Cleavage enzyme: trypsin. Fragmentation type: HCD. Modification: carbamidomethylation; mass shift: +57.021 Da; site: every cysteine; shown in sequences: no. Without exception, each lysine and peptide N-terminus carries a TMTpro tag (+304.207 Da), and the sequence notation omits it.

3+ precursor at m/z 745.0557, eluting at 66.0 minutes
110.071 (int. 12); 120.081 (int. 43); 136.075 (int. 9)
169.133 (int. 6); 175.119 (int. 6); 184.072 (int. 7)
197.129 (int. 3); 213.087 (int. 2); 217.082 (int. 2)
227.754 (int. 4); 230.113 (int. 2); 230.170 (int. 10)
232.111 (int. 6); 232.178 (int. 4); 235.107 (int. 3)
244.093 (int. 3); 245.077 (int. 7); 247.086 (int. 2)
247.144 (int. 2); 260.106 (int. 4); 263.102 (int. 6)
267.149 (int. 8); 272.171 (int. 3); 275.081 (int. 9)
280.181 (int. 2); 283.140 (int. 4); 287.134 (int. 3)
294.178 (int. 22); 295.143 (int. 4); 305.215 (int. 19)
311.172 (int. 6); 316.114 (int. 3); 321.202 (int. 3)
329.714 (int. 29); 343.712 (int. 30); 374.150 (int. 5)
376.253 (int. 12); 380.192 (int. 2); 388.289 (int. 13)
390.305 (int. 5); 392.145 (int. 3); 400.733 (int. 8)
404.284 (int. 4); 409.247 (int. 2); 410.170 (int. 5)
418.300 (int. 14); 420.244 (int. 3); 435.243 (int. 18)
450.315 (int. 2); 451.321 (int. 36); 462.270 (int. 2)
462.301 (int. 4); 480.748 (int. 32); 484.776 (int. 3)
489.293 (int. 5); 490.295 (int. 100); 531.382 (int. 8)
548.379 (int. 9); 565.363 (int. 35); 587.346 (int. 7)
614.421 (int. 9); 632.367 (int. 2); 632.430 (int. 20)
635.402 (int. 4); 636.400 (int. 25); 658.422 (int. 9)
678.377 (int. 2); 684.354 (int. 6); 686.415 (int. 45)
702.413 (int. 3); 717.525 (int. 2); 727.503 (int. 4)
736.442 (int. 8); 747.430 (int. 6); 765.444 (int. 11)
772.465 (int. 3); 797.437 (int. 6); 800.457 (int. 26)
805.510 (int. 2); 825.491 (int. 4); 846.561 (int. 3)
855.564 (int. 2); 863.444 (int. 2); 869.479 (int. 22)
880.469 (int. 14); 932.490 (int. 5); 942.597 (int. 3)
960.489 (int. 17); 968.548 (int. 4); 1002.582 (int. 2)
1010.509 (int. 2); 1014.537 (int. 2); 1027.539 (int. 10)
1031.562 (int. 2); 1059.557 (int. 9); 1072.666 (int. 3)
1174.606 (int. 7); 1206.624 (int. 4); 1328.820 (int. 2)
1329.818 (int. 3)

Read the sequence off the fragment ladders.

The precursor at m/z 745.0557 with charge 3+ has a neutral mass of 2232.145 Da.

y ladder as read from the C-terminus, with water plus a proton (19.018) as the base:
y1 451.321: +432.303 = K(+304.21)
y2 565.363: +114.042 = N
y3 636.400: +71.037 = A
y4 765.444: +129.044 = E
y5 880.469: +115.025 = D
y6 1027.539: +147.070 = F
y7 1174.606: +147.067 = F
Between the last y ion and the whole peptide (MH+): 1058.55 = a stretch of undetermined residues

b series from the N-terminal end, starting value H+ (1.007):
b1 376.253: +375.246 = A with the terminal +304.21
b2 490.295: +114.042 = N
b3 587.346: +97.051 = P
b4 686.415: +99.069 = V
b5 800.457: +114.042 = N
b6 960.489: +160.032 = C(+57.02)
b7 1059.557: +99.068 = V
b8 1206.624: +147.067 = F

The peptide matched here is ANPVNCVFFDEANK; its mass is calculated as 2232.149 Da.

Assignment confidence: confident
Ion assignments: 490.295 b2, 686.415 b4, 120.081 imm(F), 451.321 y1, 565.363 y2, 800.457 b5, 636.400 y3, 305.215 cleaved tag, 960.489 b6, 880.469 y5, 376.253 b1, 765.444 y4, 1027.539 y6, 275.081 int. NC, 658.422 a4, 1059.557 b7, 267.149 int. FF-CO, 1174.606 y7, 245.077 int. DE, 587.346 b3, 263.102 int. FD, 232.111 int. CV-CO, 311.172 int. NPV, 169.133 int. PV-CO, 747.430 y4-H2O, 932.490 a6, 410.170 int. FFD, 374.150 int. VNC, 1206.624 b8, 260.106 int. CV, 462.301 a2, 295.143 int. FF, 392.145 int. FDE, 772.465 a5, 197.129 int. PV, 316.114 int. DEA, 235.107 int. FD-CO, 1031.562 a7, 247.086 int. NC-CO, 217.082 int. DE-CO, 1010.509 y6-NH3, 247.144 int. VF, 863.444 y5-NH3